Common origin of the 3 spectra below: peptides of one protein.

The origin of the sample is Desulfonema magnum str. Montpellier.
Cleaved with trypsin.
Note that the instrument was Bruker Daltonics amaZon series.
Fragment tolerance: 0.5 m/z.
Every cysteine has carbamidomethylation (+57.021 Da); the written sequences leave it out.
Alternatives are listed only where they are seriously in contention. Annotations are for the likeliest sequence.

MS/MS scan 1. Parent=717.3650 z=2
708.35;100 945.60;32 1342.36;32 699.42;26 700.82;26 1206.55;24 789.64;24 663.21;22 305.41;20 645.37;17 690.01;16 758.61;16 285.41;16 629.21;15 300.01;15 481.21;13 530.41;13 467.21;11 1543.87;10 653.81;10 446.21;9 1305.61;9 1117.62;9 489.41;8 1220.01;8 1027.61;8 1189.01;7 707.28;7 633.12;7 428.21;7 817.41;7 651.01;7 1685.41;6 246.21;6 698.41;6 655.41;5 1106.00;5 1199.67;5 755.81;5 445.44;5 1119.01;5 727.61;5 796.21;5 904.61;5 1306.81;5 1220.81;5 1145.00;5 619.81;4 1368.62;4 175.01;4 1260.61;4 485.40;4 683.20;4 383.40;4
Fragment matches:
- 175.01: y1 +R
- 246.21: y2 +A
- 645.37: y6
- 817.41: y8 +TA
- 945.60: y10 +GA
- 1305.61: y13 +SLC
- 653.81: y13++
- 489.41: b4
- 789.64: b8
- 1117.62: b11 +NTI
- 698.41: y7-H2O
- 699.42: y7-NH3
- 708.35: prec-H2O++
Suggested sequence: KSLCGATANTIAAR
Chance of being right: 99%
Close rivals: none

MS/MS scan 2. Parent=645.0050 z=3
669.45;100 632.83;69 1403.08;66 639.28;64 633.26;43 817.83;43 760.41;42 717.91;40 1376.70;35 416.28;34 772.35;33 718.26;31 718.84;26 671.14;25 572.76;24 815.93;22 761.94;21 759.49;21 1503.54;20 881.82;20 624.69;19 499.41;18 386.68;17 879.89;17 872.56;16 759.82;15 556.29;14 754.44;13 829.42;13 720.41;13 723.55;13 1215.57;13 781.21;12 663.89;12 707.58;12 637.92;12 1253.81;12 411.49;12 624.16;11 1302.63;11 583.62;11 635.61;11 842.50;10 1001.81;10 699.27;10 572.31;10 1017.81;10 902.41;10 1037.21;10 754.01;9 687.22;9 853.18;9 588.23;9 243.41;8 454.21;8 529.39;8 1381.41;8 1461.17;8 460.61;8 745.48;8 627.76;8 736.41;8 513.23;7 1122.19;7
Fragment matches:
- 416.28: y3 +LQR
- 529.39: y4 +I
- 772.35: y6 +NE
- 386.68: y6++
- 632.83: y10++
- 717.91: y12++ +GI
- 817.83: y14++ +LS
- 881.82: y15++ +Q
- 499.41: b5
- 556.29: b6 +G
- 669.45: b7 +I
- 829.42: b8 +C
- 759.49: b14++
- 815.93: b15++ +L
- 879.89: b16++ +Q
- 754.44: y6-H2O
- 572.31: b11-H2O++
- 639.28: prec-H2O+++
Suggested sequence: GIQLSGICCTANEILQR
Chance of being right: 99%
Close rivals: none

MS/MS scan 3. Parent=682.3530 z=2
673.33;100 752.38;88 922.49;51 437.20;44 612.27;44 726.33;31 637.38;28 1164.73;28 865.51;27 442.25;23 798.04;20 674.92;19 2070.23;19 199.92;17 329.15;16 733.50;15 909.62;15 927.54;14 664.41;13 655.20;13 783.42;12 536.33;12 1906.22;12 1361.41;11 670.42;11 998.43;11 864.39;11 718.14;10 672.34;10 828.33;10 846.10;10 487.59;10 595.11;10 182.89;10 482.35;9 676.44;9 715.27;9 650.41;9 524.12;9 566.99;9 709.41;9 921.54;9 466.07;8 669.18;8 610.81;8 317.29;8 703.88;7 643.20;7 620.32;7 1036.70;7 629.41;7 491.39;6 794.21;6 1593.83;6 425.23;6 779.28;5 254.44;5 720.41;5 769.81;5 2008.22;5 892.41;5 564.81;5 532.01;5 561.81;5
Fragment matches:
- 437.20: y3 +FDR
- 536.33: y4 +V
- 637.38: y5 +T
- 752.38: y6 +D
- 865.51: y7 +I
- 922.49: y8 +G
- 1164.73: y10 +EL
- 329.15: b3 +AQE
- 442.25: b4 +L
- 612.27: b6 +GI
- 828.33: b8 +DT
- 927.54: b9 +V
- 620.32: y5-NH3
- 425.23: b4-NH3
- 482.35: b5-NH3
- 709.41: b7-H2O
- 909.62: b9-H2O
- 673.33: prec-H2O++
Suggested sequence: AQELGIDTVFDR
Chance of being right: 99%
Close rivals: none

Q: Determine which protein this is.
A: Carbon monoxide dehydrogenase (cdhA1, A0A975BHE3).

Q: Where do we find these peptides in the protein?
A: AQELGIDTVFDR (34-45), KSLCGATANTIAAR (85-98), GIQLSGICCTANEILQR (315-331).

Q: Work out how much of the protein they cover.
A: 6% of the sequence (43 out of 675 residues).